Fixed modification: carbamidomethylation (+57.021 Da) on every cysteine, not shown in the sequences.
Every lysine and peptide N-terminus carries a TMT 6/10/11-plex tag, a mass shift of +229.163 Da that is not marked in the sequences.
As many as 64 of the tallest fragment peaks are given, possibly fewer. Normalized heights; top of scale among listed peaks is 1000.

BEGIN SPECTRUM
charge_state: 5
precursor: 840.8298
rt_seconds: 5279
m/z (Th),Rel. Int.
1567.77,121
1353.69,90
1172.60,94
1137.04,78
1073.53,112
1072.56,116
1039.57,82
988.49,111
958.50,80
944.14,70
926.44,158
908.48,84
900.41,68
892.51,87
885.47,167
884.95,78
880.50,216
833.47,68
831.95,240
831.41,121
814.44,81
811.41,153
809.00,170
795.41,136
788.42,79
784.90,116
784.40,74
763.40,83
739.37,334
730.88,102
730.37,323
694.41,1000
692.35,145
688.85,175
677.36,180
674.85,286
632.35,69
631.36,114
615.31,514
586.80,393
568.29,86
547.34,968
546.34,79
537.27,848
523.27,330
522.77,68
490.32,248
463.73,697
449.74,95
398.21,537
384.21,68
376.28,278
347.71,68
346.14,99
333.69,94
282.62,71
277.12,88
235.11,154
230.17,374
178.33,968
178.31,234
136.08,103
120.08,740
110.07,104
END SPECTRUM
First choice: TPTHEMFVGFTPSPVAQPHPSAGLNVDFESVFGNK [high, 90%]
Calculated mass: 4199.1192 Da | From protein: Phosphatidylinositol-binding clathrin assembly protein (PICALM, Q13492) | Protein positions: 462-496 | Taxon: Homo sapiens | Neutral mass: 4199.113 Da | Order not shown by the fragments: T1-H4, P12-S13, P14-Q17, P18-N25, V26-V31
Ions assigned:
- y1, 376.28
- y2, 490.32
- y3, 547.34
- y4, 694.41
- y4++, 347.71
- y18++, 1072.56
- y24+++, 908.48
- b4++, 333.69
- b5, 795.41
- b5++, 398.21
- b6++, 463.73
- b7, 1073.53
- b7++, 537.27
- b8, 1172.60
- b8++, 586.80
- b9++, 615.31
- b10++, 688.85
- b11++, 739.37
- b13++, 831.41
- b25+++, 944.14
- y10-NH3, 1353.69
- b11-H2O++, 730.37
- int FE, 277.12
- immonium H, 110.07
- immonium F, 120.08
- whole tag, 230.17

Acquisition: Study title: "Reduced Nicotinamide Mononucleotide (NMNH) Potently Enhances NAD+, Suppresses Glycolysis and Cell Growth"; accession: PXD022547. The material is from Homo sapiens. Sample details: material: cultured cells. For digestion, trypsin was used. Instrument used: Orbitrap Fusion Lumos. Fragmentation used: HCD.